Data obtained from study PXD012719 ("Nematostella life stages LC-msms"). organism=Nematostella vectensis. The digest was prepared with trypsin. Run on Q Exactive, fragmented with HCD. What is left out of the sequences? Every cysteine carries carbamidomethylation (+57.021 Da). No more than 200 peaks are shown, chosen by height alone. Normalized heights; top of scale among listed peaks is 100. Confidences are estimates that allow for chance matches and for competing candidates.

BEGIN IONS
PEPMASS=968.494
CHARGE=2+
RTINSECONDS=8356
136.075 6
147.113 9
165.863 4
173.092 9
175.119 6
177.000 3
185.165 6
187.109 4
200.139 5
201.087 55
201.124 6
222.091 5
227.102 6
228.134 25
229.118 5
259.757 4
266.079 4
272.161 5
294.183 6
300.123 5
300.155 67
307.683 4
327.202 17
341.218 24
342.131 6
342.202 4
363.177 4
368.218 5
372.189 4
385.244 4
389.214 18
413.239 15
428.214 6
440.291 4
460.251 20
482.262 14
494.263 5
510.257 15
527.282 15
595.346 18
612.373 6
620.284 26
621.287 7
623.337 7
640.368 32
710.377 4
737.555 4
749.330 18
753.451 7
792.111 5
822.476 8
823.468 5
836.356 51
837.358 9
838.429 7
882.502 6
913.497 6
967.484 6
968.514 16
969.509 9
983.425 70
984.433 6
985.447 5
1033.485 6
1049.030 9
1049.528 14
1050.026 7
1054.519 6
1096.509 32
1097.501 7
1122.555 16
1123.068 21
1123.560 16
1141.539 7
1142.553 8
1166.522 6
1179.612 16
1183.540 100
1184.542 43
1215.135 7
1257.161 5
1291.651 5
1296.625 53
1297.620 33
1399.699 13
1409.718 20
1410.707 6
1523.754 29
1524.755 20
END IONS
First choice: AEVINLLSLFSECANQK 99%
Molecular formula: C84H138N22O28S; Explained intensity: 71%; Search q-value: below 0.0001; From protein: EF-hand domain-containing protein (NEMVEDRAFT_v1g235777, A7SPM7); Position in protein: 26-42; Taxon: Nematostella vectensis; Neutral mass: 1934.973 Da
Ions assigned:
1183.54 → y10
983.43 → y8
300.16 → b3
201.09 → b2
1296.63 → y11
836.36 → y7
1184.54 → y10 13C
1297.62 → y11 13C
640.37 → b6
1096.51 → y9
1523.75 → y13
620.28 → y5
228.13 → internal IN
341.22 → internal INL
1524.76 → y13 13C
1409.72 → y12
460.25 → y4
389.21 → y3
749.33 → y6
327.20 → internal VIN
510.26 → b5-NH3
413.24 → b4
527.28 → b5
837.36 → y7 13C
147.11 → y1
173.09 → a2
822.48 → b8-H2O
753.45 → b7
623.34 → b6-NH3
621.29 → y5 13C
984.43 → y8 13C
201.12 → internal LS
1166.52 → y10-NH3
612.37 → a6
272.16 → a3
200.14 → internal IN-CO
229.12 → internal EV
385.24 → a4
342.20 → internal EVI
372.19 → y3-NH3